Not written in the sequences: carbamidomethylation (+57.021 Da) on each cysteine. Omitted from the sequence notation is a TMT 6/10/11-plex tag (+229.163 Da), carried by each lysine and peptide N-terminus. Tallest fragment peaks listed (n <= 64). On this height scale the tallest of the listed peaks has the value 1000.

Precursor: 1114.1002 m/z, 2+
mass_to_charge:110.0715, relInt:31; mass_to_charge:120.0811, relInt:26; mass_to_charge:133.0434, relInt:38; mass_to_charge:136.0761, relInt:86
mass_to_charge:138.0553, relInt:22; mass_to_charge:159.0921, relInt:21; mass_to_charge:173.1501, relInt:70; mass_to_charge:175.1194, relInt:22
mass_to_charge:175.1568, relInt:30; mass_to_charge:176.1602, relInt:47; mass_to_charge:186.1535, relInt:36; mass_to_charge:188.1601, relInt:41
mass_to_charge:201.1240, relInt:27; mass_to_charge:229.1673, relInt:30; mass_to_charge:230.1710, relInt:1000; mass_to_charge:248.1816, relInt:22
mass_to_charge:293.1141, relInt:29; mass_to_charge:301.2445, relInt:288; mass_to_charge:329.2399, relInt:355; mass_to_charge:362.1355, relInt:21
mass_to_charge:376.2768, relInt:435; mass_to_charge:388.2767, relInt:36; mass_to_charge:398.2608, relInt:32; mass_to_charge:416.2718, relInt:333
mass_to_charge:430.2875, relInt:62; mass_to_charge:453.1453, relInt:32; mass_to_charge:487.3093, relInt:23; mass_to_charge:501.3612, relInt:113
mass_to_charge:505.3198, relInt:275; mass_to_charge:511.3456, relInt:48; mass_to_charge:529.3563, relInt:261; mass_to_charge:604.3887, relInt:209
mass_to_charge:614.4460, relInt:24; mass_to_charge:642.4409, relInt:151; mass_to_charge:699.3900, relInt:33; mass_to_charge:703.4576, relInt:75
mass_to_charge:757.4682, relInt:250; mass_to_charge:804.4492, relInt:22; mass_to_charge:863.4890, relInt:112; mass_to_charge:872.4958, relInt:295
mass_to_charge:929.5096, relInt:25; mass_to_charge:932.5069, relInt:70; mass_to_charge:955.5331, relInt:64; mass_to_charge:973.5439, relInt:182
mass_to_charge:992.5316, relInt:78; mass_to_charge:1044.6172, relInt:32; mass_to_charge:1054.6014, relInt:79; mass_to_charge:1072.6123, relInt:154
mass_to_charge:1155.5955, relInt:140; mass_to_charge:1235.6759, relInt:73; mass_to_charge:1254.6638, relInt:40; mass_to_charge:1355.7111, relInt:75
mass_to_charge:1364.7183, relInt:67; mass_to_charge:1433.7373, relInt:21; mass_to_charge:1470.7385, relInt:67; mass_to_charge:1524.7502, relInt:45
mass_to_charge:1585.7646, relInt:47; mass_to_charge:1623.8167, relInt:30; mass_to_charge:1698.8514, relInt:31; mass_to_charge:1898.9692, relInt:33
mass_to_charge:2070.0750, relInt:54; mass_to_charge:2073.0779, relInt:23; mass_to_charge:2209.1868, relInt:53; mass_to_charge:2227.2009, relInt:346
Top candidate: VSLLDDTVYECVVEK - near certain, 99%
Modified residues: only the fixed ones
Theoretical neutral mass: 2226.1859 Da
Error: -0.0 ppm
Explained intensity: 89%
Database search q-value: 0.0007
Protein's organism: Homo sapiens
Fragment annotation: 133.0434 [immonium C(cam)] | 136.0761 [immonium Y] | 201.1240 [internal SL] | 230.1710 [cleaved tag] | 293.1141 [internal YE] | 301.2445 [a1] | 329.2399 [b1] | 376.2768 [y1] | 388.2767 [a2] | 398.2608 [b2-H2O] | 416.2718 [b2] | 453.1453 [internal YEC] | 487.3093 [y2-H2O] | 501.3612 [a3] | 505.3198 [y2] | 511.3456 [b3-H2O] | 529.3563 [b3] | 604.3887 [y3] | 614.4460 [a4] | 642.4409 [b4] | 703.4576 [y4] | 757.4682 [b5] | 863.4890 [y5] | 872.4958 [b6] | 955.5331 [b7-H2O] | 973.5439 [b7] | 992.5316 [y6] | 1044.6172 [a8] | 1054.6014 [b8-H2O] | 1072.6123 [b8] | 1155.5955 [y7] | 1235.6759 [b9] | 1254.6638 [y8] | 1355.7111 [y9] | 1364.7183 [b10] | 1470.7385 [y10] | 1524.7502 [b11] | 1585.7646 [y11] | 1623.8167 [b12] | 1698.8514 [y12] | 1898.9692 [y14] | 2227.2009 [precursor]

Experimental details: Sample origin: Homo sapiens. Sample conditions: strain: iPSC line with NKX2-1 GFP and SFTPC tdTomato reporters; material: iPSC-derived alveolar epithelial type 2 cells; genotype: doxycycline-inducible KRAS G12D in AAVS1; extract: whole proteome; tmt mix: doxycycline vs vehicle. The digest was prepared with trypsin. The mass spectrometer was Q Exactive HF-X. Note that fragments of known charge are reported as if singly charged.